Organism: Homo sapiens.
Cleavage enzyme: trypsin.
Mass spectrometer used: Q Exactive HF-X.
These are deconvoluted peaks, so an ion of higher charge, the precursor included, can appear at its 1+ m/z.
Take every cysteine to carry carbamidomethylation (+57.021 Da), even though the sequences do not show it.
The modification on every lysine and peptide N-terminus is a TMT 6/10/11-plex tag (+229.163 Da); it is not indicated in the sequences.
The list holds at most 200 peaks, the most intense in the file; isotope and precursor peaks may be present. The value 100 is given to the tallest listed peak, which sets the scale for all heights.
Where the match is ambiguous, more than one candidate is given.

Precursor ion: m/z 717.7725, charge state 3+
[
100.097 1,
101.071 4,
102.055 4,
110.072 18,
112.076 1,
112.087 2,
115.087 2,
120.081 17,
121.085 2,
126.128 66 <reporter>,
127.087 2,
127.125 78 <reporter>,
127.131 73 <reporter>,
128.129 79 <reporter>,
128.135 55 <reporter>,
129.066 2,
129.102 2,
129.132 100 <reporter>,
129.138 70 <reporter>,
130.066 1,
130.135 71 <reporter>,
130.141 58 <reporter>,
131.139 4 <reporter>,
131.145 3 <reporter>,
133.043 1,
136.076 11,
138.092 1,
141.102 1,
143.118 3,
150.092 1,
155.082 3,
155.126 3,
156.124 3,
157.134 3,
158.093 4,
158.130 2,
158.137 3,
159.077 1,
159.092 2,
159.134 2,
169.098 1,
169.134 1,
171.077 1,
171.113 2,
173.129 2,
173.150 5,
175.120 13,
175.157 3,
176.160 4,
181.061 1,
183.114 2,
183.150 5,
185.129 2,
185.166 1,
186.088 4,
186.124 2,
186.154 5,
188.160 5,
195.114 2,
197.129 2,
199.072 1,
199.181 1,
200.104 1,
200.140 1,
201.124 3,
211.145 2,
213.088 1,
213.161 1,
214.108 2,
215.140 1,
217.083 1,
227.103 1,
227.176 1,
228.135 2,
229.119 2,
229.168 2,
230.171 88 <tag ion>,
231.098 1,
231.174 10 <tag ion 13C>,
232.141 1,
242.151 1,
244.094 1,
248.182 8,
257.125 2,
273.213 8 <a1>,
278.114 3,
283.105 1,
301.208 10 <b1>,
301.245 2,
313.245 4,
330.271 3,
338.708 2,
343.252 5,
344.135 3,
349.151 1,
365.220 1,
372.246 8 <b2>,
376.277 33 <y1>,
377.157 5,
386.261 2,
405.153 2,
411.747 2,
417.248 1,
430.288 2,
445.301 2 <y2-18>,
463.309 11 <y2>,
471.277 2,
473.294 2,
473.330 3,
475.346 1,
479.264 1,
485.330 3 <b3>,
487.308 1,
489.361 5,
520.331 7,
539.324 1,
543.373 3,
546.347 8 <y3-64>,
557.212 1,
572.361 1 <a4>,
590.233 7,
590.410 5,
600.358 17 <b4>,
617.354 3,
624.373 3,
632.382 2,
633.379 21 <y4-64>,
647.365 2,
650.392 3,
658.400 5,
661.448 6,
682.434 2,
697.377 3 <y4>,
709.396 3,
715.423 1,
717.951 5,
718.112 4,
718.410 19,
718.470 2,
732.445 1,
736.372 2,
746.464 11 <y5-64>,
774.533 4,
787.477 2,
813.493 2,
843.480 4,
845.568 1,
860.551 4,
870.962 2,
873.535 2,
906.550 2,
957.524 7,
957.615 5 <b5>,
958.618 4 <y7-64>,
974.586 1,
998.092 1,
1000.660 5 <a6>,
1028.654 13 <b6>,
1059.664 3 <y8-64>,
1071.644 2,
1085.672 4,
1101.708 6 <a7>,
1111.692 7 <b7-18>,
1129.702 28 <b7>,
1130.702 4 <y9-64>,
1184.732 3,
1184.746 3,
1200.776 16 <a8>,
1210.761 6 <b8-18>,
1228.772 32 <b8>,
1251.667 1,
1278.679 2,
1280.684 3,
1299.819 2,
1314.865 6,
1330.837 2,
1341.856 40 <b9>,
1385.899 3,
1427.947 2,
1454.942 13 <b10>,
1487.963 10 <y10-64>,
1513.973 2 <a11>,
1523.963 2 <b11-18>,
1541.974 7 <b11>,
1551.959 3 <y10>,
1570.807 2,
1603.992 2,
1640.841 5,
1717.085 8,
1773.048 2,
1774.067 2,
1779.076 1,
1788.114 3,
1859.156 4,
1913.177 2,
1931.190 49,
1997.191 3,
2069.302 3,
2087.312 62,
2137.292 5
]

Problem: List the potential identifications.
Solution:
1. AALDKATVLLSM[Oxidation]SK (confident)

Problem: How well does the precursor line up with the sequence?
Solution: Referenced to the computed m/z of 717.7724, the error is +0.2 ppm.

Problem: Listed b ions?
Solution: b1, b2, b3, b4, b5, b6, b7, b8, b9, b10 and b11.